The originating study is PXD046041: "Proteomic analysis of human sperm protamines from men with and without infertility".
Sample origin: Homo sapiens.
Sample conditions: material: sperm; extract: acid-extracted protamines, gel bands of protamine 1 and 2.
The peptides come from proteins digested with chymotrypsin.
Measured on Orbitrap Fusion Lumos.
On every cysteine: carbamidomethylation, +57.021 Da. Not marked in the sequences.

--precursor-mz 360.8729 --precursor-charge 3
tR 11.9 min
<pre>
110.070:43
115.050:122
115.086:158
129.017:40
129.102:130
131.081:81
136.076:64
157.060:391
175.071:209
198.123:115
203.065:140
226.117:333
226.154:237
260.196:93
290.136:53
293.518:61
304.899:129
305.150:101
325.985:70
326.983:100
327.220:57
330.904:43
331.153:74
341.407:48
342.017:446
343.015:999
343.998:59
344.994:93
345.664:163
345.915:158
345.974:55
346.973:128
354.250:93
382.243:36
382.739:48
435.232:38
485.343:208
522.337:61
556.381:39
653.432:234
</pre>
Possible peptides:
  SDPQPAPKKL | confident
Mods: none
Formula: C48H81N13O15
Calculated monoisotopic mass: 1079.5975 Da
Intensity explained: 19%
Precursor neutral mass: 1079.597 Da
Residues whose order the peaks leave open: S1-D2, P3-Q4, P7-K8, K9-L10
What each peak is: {"y2": 260.196, "y4": 485.343, "y5": 556.381, "y6": 653.432, "y6^2": 327.220, "y8^3": 293.518, "b2": 203.065, "y7-NH3^2": 382.739, "a2": 175.071}